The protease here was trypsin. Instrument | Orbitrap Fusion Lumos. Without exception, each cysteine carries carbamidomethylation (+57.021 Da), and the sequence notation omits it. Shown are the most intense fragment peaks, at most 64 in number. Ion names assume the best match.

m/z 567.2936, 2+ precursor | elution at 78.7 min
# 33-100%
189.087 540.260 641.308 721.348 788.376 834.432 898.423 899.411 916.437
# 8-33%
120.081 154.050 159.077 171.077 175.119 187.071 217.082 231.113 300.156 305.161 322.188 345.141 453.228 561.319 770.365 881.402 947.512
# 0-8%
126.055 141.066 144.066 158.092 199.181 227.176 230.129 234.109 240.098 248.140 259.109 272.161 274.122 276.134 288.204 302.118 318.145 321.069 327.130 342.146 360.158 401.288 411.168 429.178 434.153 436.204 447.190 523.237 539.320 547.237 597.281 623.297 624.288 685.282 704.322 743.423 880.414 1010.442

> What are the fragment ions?
158.092 y1-NH3+; 159.077 a2+; 175.119 y1+; 187.071 b2+; 272.161 a3+; 288.204 y2+; 300.156 b3+; 401.288 y3+; 434.153 internal-LCC; 547.237 internal-ILCC; 561.319 y4+; 704.322 y5-NH3+; 721.348 y5+; 834.432 y6+; 947.512 y7+

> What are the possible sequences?
GEILCCILR
Estimated confidence: 0.99

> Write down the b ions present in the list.
b2 and b3.